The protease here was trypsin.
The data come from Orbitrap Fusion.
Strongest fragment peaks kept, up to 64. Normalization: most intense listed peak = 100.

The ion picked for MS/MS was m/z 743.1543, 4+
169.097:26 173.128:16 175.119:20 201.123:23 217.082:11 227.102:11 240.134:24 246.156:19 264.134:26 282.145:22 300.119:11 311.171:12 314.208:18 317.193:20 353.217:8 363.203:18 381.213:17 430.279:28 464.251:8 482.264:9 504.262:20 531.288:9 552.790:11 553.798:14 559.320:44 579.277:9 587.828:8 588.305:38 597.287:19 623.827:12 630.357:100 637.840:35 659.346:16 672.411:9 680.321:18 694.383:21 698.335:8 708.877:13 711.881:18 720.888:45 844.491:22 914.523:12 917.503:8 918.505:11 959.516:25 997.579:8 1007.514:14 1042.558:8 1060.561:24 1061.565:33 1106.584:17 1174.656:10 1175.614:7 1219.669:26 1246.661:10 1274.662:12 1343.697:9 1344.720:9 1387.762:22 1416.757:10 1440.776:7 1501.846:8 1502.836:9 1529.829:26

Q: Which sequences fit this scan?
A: AAPAPEPERVEVAVIPPSVTDTLAELAAR (firm, 98%)

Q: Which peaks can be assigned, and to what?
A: y(1) at 175.12, y(2) at 246.16, y(3) at 317.19, y(4) at 430.28, y(5) at 559.32, y(6) at 630.36, y(8) at 844.49, y(9) at 959.52, y(10) at 1060.56, y(14) at 1440.78, y(14)^2+ at 720.89, b(3) at 240.13, b(4) at 311.17, b(12)^2+ at 623.83, b(13)^2+ at 659.35, b(14) at 1416.76, b(14)^2+ at 708.88, b(15) at 1529.83, y(10)-18 at 1042.56, y(14)-18^2+ at 711.88, a(15) at 1501.85, internal AP at 169.10, internal VT-28 at 173.13, internal VT at 201.12, internal TD at 217.08, internal PE at 227.10, internal PPS-18 at 264.13, internal PPS at 282.15, internal PPSV at 381.21, internal PPSVT at 482.26, internal PPSVTD at 597.29

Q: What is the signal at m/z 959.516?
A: The ion y(9) accounts for m/z 959.516: the last 9 residues (DTLAELAAR), charge 1+.

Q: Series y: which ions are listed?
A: y1, y2, y3, y4, y5, y6, y8, y9, y10 and y14.

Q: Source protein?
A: Cell division protein ZapA (SPO1867, Q5LSA1, Ruegeria pomeroyi), residues 89 to 117.